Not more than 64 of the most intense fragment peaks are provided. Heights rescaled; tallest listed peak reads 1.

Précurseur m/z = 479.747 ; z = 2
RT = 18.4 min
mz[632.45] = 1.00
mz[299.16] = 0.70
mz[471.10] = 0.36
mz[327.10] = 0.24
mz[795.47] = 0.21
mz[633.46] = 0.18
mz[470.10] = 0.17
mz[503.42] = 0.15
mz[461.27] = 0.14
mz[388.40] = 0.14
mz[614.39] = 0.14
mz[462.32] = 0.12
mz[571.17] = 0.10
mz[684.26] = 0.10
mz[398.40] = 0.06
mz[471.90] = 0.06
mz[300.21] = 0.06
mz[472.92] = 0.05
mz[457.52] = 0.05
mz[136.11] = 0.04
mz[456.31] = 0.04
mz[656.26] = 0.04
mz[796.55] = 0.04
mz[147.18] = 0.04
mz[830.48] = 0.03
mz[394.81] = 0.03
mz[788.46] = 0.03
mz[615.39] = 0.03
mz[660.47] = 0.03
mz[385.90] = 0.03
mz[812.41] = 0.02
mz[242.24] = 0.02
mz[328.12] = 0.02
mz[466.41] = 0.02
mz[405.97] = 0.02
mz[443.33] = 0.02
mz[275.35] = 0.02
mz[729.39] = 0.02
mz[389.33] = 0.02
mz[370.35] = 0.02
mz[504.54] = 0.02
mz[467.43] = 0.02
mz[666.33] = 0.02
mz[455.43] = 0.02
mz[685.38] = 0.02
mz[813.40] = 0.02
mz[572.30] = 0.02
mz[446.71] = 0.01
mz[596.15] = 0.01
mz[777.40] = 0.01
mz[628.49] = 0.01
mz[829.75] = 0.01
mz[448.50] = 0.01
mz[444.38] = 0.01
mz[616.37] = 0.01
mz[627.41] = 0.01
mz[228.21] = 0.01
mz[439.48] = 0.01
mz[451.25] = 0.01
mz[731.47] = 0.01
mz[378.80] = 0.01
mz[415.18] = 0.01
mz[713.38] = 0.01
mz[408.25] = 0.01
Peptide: YYEDIKK
P(correct): 99%
Mods: none; Taxon: Bacteroides thetaiotaomicron; Observed mass: 957.479 Da; Stretches of unproven order: none
Interpreted peaks:
mz[632.45] = 1.00 y5
mz[299.16] = 0.70 a2
mz[471.10] = 0.36 parent-H2O^2+
mz[327.10] = 0.24 b2
mz[795.47] = 0.21 y6
mz[633.46] = 0.18 y5 M+1
mz[470.10] = 0.17 ?
mz[503.42] = 0.15 y4
mz[461.27] = 0.14 ?
mz[388.40] = 0.14 y3
mz[614.39] = 0.14 y5-H2O
mz[462.32] = 0.12 ?
mz[571.17] = 0.10 b4
mz[684.26] = 0.10 b5
mz[398.40] = 0.06 ?
mz[471.90] = 0.06 ?
mz[300.21] = 0.06 ?
mz[472.92] = 0.05 ?
mz[457.52] = 0.05 ?
mz[136.11] = 0.04 ?
mz[456.31] = 0.04 b3
mz[656.26] = 0.04 ?
mz[796.55] = 0.04 y6 M+1
mz[147.18] = 0.04 y1
mz[830.48] = 0.03 ?
mz[394.81] = 0.03 ?
mz[788.46] = 0.03 ?
mz[615.39] = 0.03 ?
mz[660.47] = 0.03 ?
mz[385.90] = 0.03 ?
mz[812.41] = 0.02 b6
mz[242.24] = 0.02 ?
mz[328.12] = 0.02 ?
mz[466.41] = 0.02 ?
mz[405.97] = 0.02 ?
mz[443.33] = 0.02 ?
mz[275.35] = 0.02 y2
mz[729.39] = 0.02 ?
mz[389.33] = 0.02 y3 M+1
mz[370.35] = 0.02 ?
mz[504.54] = 0.02 y4 M+1
mz[467.43] = 0.02 ?
mz[666.33] = 0.02 ?
mz[455.43] = 0.02 ?
mz[685.38] = 0.02 b5 M+1
mz[813.40] = 0.02 b6 M+1
mz[572.30] = 0.02 b4 M+1
mz[446.71] = 0.01 ?
mz[596.15] = 0.01 ?
mz[777.40] = 0.01 ?
mz[628.49] = 0.01 ?
mz[829.75] = 0.01 ?
mz[448.50] = 0.01 ?
mz[444.38] = 0.01 ?
mz[616.37] = 0.01 ?
mz[627.41] = 0.01 ?
mz[228.21] = 0.01 ?
mz[439.48] = 0.01 ?
mz[451.25] = 0.01 ?
mz[731.47] = 0.01 ?
mz[378.80] = 0.01 ?
mz[415.18] = 0.01 ?
mz[713.38] = 0.01 ?
mz[408.25] = 0.01 ?

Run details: Sample source (organism): Bacteroides thetaiotaomicron. Sample details: strain: 3731. Protein cleavage by trypsin. MS/MS on LTQ Orbitrap Classic, fragmentation by CID. Fragment tolerance: 0.5 m/z.